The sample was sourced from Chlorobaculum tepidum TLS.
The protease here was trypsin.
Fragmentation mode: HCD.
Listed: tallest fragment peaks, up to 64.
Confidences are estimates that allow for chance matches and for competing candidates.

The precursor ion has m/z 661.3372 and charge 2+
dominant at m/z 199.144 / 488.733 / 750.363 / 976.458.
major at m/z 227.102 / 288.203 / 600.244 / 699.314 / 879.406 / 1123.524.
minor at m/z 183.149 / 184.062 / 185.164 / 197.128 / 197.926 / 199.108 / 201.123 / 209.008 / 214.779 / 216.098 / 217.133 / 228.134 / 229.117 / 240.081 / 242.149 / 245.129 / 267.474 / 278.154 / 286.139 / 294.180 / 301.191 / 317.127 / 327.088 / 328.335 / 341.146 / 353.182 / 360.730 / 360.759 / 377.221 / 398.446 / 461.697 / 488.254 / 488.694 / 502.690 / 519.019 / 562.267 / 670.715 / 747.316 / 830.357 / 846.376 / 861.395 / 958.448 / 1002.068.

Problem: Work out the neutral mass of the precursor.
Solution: First m/z − 1.00728, then × 2: 1320.660 Da.

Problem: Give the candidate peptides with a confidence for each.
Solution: VVFPEGGMQVMK (prob. 0.99)

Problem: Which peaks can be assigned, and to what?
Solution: 199.108 int. PE-CO, 199.144 b2, 217.133 int. FP-CO, 227.102 int. PE, 228.134 int. QV, 245.129 int. FP, 278.154 y2, 317.127 int. GMQ, 341.146 int. PEGG, 377.221 y3, 488.254 y4-NH3, 488.733 y9++, 562.267 y10++, 600.244 int. PEGGMQ, 750.363 y7, 861.395 y8-H2O, 879.406 y8, 958.448 y9-H2O, 976.458 y9, 1123.524 y10

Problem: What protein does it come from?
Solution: Translation initiation factor IF-3 (infC, Q8KAM9), residues 29 to 40.